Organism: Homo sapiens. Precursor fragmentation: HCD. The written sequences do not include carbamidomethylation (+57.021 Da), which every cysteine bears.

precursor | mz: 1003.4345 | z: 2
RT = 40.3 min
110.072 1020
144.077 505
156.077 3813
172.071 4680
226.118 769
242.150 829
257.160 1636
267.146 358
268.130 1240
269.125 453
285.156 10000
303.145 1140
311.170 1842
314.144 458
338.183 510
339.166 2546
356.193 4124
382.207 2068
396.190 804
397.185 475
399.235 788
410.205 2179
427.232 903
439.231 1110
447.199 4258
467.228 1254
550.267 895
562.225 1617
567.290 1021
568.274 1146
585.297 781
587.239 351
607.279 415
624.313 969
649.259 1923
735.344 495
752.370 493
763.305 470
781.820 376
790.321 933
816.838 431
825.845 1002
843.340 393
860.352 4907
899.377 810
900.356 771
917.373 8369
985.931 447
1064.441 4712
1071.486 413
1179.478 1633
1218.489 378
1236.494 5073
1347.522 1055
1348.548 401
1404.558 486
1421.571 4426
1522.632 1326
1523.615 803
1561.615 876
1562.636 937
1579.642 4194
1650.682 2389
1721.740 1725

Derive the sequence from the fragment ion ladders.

For the precursor at m/z 1003.4345 in charge state 2+, the neutral mass is 2004.854 Da.

y series from the C-terminal end, starting value H2O + H+ (19.018):
y1 156.077: +137.059 = H
y2 303.145: +147.068 = F
y4 447.199: +144.054 = tentatively G + S, order unknown
y5 562.225: +115.026 = D
y6 649.259: +87.034 = S
y7 763.305: +114.046 = N
y8 860.352: +97.047 = P
y9 917.373: +57.021 = G
y10 1064.441: +147.068 = F
y11 1179.478: +115.037 = D
y12 1236.494: +57.016 = G
y14 1421.571: +185.077 = tentatively A + N, or G + Q, order unknown
y15 1522.632: +101.061 = T
y16 1579.642: +57.010 = G
y17 1650.682: +71.040 = A
From the final y ion to the whole peptide (MH+): 355.18 = unidentified residues

Series: b; read from: N-terminus; start: a proton (1.007):
b2 172.071: +171.064 = tentatively G + N, order unknown
b3 285.156: +113.085 = L/I
b4 356.193: +71.037 = A
b5 427.232: +71.039 = A
b7 585.297: +158.065 = tentatively A + S, or G + T, order unknown

From these steps alone: <171.064>LAAGT<185.077>GDFGPNSD<144.054>FH. Each L may be isoleucine.

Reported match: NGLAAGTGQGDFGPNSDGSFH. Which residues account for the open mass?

The gap of 171.064 is NG, calculated 171.064.
The gap of 185.077 is GQ, calculated 185.080.
The gap of 144.054 is GS, calculated 144.053.
Peptide mass: 2004.856 Da (calculated).

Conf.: 0.99
Peak identities:
110.072,imm H
144.077,a2
156.077,y1
172.071,b2
242.150,internal GLA
257.160,a3
267.146,b3-H2O
268.130,b3-NH3
269.125,internal GPN
285.156,b3
303.145,y2
338.183,b4-H2O
339.166,b4-NH3
356.193,b4
399.235,a5
410.205,b5-NH3
427.232,b5
447.199,y4
467.228,b6-NH3
562.225,y5
567.290,b7-H2O
568.274,b7-NH3
585.297,b7
624.313,b8-H2O
649.259,y6
752.370,b9-H2O
763.305,y7
781.820,y16-NH3^2
790.321,y16^2
816.838,y17-H2O^2
825.845,y17^2
860.352,y8
899.377,y9-H2O
900.356,y9-NH3
917.373,y9
1064.441,y10
1071.486,b12-H2O
1179.478,y11
1218.489,y12-H2O
1236.494,y12
1347.522,y13-NH3
1404.558,y14-NH3
1421.571,y14
1522.632,y15
1561.615,y16-H2O
1579.642,y16
1650.682,y17